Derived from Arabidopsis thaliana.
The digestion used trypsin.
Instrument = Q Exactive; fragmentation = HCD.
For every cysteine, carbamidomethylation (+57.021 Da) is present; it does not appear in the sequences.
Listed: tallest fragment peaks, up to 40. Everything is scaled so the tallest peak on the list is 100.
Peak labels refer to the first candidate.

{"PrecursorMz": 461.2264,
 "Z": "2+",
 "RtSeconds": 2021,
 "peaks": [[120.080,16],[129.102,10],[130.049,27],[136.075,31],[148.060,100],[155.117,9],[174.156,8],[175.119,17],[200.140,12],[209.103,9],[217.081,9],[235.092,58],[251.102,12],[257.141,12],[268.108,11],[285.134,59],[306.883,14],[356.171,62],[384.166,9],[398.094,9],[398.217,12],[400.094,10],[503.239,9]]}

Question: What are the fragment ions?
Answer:
imm(F)	120.08
y1-H2O	130.05
y1	148.06
HA internal	209.10
y2-H2O	217.08
y2	235.09
a2	257.14
b2	285.13
b3	356.17
b4	503.24

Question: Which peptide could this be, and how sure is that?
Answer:
1. FHAFLASE [very high]

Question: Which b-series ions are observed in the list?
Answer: b2, b3 and b4.

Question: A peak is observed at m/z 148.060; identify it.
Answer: At m/z 148.060: y1, corresponding to the last residue (E), charge 1+.

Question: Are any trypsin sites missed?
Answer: It has none.